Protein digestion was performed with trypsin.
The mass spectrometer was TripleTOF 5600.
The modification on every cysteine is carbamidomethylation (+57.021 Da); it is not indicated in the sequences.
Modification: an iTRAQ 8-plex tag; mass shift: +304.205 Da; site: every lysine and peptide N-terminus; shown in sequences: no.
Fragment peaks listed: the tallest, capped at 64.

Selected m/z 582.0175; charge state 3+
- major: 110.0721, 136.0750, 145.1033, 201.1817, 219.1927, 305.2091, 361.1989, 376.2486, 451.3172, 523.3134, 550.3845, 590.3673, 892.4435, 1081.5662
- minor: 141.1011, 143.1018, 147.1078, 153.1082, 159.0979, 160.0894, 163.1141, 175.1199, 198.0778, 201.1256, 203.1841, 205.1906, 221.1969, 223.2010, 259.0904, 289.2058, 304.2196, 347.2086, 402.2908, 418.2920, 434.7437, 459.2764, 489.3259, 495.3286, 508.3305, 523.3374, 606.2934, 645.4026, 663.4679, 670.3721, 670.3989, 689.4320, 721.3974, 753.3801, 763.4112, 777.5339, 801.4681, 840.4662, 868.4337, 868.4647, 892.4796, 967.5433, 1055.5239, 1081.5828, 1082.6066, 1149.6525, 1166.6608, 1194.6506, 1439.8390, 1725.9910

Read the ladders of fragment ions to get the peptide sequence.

Given a precursor m/z of 582.0175 and a charge of 3+, the neutral mass equals 1743.031 Da.

The y ladder begins at 19.018 (water plus a proton) and is read from the C-terminus:
y1 451.3172: +432.2994 = K(+304.21)
y2 550.3845: +99.0673 = V
y3 663.4679: +113.0834 = L/I
MH+ - last y ion: 1080.57 = a stretch of undetermined residues

b ladder as read from the N-terminus, with a proton (1.007) as the base:
b? 721.3974: +720.3901 = a stretch of undetermined residues
b? 868.4647: +147.0673 = F
b? 967.5433: +99.0786 = V
b? 1081.5828: +114.0395 = N
b? 1194.6506: +113.0678 = L/I
Whole peptide (MH+, less water) minus the last b ion: 531.38 = a gap, perhaps K(+304.21) + V

What the steps support is <gap 720.3901>FVNLVK; they leave the rest open. L = Leu or Ile.

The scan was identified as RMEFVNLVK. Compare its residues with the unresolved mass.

720.3901 Da is [iTRAQ8plex]-RME, whose residues add up to 720.390.
Whole peptide: calculated 1743.033 Da, measured 1743.031.

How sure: 99%
Assignments: 361.1989 b3++, 434.7437 b4++, 451.3172 y1, 550.3845 y2, 663.4679 y3, 721.3974 b3, 840.4662 a4, 868.4647 b4, 967.5433 b5, 1081.5828 b6, 1166.6608 a7, 1194.6506 b7